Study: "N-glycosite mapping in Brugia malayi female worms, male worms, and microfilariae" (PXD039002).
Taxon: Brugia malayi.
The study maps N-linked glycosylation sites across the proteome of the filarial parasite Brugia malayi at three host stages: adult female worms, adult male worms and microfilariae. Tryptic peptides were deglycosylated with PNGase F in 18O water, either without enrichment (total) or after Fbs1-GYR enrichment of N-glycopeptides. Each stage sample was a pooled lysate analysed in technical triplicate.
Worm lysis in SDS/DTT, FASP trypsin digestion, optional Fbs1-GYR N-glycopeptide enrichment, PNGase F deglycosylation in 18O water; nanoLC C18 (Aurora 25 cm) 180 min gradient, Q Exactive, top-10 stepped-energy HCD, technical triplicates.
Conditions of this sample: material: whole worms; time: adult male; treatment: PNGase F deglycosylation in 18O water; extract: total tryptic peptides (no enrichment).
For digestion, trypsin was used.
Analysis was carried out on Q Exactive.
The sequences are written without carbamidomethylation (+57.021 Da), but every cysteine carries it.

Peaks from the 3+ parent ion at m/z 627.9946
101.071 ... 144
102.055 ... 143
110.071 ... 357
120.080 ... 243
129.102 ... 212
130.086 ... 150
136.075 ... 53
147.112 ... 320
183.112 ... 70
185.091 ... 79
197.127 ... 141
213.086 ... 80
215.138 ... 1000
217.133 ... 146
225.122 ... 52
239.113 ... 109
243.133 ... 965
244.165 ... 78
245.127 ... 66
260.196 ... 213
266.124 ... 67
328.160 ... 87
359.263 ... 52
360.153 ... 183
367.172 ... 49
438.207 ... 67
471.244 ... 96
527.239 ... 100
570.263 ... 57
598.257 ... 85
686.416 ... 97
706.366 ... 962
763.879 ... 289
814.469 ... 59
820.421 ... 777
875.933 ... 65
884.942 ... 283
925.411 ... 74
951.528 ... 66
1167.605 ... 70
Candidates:
#1 IELDPFDTHQAQQVLK, confident, 99%
Precursor error: -0.7 ppm
Share of listed intensity explained: 94%
Bond coverage: 12 of 15
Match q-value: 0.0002
Protein match: BMA-DAB-1 (Bma-dab-1, A0A0I9N9D1)
Taxon: Brugia malayi
Fragment matches: imm(Q) (101.071), imm(E) (102.055), imm(H) (110.071), imm(F) (120.080), y1-H2O (129.102), y1-NH3 (130.086), y1 (147.112), int. DP-CO (185.091), int. DP (213.086), a2 (215.138), int. PF-CO (217.133), b2-H2O (225.122), int. TH (239.113), b2 (243.133), y4^2 (244.165), int. PF (245.127), y2 (260.196), int. HQ (266.124), int. QAQ (328.160), y3 (359.263), int. DPF (360.153), int. THQ (367.172), int. THQA (438.207), b4 (471.244), int. PFDTH (598.257), y6 (686.416), y12^2 (706.366), y13^2 (763.879), y7 (814.469), y14^2 (820.421), y15-H2O^2 (875.933), y15^2 (884.942), y8 (951.528), y10 (1167.605)